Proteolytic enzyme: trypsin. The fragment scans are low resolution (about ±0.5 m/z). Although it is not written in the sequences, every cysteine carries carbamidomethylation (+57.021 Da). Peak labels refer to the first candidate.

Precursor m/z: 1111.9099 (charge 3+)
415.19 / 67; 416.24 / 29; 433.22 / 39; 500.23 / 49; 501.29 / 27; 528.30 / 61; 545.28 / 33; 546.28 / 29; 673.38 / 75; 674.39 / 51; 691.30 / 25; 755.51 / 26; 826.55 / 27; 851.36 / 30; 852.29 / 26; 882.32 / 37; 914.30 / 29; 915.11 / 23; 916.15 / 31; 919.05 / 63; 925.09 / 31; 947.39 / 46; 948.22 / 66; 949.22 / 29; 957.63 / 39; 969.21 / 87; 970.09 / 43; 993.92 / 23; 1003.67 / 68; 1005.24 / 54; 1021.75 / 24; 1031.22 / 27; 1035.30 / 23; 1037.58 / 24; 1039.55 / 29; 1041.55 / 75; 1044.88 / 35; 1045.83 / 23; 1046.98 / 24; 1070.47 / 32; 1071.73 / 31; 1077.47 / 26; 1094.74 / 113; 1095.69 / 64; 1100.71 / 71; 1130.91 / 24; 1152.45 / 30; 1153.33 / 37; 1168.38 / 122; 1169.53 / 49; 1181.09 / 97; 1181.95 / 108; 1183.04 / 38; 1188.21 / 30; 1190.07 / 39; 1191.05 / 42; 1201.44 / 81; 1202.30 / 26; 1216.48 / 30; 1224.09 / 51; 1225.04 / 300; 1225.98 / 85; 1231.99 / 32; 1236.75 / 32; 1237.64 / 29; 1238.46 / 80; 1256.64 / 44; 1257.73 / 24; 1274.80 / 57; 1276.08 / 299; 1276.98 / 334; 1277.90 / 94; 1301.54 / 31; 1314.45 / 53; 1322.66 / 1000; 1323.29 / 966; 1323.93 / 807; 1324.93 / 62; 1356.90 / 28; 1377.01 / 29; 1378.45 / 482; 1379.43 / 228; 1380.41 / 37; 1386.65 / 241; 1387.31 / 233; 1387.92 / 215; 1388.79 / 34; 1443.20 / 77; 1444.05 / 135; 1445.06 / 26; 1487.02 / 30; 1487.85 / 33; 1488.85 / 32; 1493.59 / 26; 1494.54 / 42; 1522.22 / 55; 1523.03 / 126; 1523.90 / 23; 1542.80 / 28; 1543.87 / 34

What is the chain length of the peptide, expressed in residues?
Its length is 32 residues.

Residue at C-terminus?
Lysine [K].

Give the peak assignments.
| m/z | ion |
|---|---|
| 528.30 | y5 |
| 545.28 | b5-18 |
| 673.38 | b6-18 |
| 691.30 | b6 |
| 755.51 | y8 |
| 826.55 | y9 |
| 957.63 | y10 |
| 1094.74 | y21^2 |
| 1181.09 | y23^2 |
| 1256.64 | y13 |
| 1257.73 | y13+i |
| 1322.66 | y26^2 |
| 1386.65 | y27^2 |

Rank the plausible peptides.
QYGTIQPVSGDTFILNITEGEIMAGLGGPVKK [0.99]